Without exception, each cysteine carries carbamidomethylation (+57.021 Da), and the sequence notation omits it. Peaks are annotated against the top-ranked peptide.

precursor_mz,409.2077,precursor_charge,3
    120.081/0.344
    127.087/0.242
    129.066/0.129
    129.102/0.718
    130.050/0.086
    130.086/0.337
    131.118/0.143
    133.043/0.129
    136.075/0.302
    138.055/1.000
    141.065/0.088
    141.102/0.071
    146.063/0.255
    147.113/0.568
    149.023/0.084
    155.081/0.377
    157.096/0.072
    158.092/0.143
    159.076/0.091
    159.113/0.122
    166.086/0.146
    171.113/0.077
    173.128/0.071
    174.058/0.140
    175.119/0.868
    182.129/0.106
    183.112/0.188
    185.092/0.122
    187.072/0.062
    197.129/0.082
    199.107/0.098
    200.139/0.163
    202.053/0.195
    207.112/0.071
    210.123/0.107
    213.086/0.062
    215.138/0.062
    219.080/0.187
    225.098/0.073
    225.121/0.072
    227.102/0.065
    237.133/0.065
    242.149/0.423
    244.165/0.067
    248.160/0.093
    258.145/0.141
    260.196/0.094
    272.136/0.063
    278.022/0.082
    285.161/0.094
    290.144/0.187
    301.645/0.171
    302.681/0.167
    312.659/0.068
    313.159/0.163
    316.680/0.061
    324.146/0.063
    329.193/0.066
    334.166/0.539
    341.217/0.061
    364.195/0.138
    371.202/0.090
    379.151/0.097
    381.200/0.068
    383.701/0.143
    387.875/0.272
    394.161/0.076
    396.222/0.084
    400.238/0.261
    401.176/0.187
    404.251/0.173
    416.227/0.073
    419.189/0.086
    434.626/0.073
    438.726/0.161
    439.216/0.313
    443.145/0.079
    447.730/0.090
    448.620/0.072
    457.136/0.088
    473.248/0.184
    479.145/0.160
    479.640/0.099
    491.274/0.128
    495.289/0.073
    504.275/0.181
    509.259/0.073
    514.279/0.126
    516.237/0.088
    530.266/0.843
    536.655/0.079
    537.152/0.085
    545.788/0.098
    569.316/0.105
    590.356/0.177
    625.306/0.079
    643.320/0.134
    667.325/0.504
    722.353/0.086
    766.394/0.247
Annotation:
m/z 155.081: b2-64
m/z 158.092: y1-17
m/z 175.119: y1
m/z 219.080: b2
m/z 329.193: y3
m/z 334.166: y7^2
m/z 341.217: int LQV
m/z 383.701: y8^2
m/z 387.875: prec-64^3
m/z 396.222: b4-64
m/z 416.227: y4
m/z 438.726: y9-18^2
m/z 439.216: y9-17^2
m/z 447.730: y9^2
m/z 473.248: y5
m/z 495.289: b5-64
m/z 504.275: y10^2
m/z 530.266: y6
m/z 667.325: y7
m/z 766.394: y8
Shortlist:
1. AM[Oxidation]LQVHGGSGPR - 0.99
Modifications: oxidation on M2
Molecular formula: C50H84N18O16S
Calculated mass: 1224.6033 Da
Error: -1.7 ppm
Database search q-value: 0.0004
Protein: Basement membrane-specific heparan sulfate proteoglycan core protein (Hspg2, Q05793)
Position in protein: 1945-1956
Neutral mass: 1224.601 Da
Residues whose order the peaks leave open: A1-M2, G10-P11

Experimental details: The origin of the sample is Mus musculus. Sample details: material: prostate tissue small extracellular vesicles; extract: ultracentrifugation with iodixanol density cushion. The proteins were cleaved with trypsin. Peptides were fragmented with HCD and the spectra were recorded on Q Exactive HF.